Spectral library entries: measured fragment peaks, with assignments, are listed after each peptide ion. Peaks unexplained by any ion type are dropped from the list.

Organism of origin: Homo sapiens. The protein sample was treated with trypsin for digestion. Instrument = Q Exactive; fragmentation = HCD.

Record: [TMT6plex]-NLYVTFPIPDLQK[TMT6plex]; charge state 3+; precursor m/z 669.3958
120.081 63 Imm-F
136.076 15 Imm-Y
183.113 8 int. VT-H2O
183.149 24 int. PI-CO
185.092 16 int. PD-CO
201.124 6 int. VT
211.145 4 int. PI
213.087 42 int. PD
230.171 42 tag ion
245.129 3 int. FP
316.219 4 a1
326.171 12 int. IPD
344.214 24 b1
376.276 60 y1
415.253 23 y5^2
429.303 16 a2
454.230 4 int. PDLQ
457.298 60 b2
486.324 4 y2-H2O
487.308 14 y2-NH3
504.335 42 y2
592.364 12 a3
617.419 56 y3
620.361 89 b3
691.435 8 a4
715.419 4 y4-NH3
719.430 54 b4
732.446 30 y4
792.481 5 a5
802.468 78 b5-H2O
811.491 3 y5-H2O
820.478 67 b5
829.499 100 y5
939.549 14 a6
942.581 3 y6
949.535 26 b6-H2O
967.546 30 b6
1039.638 6 y7
P(correct): 0.99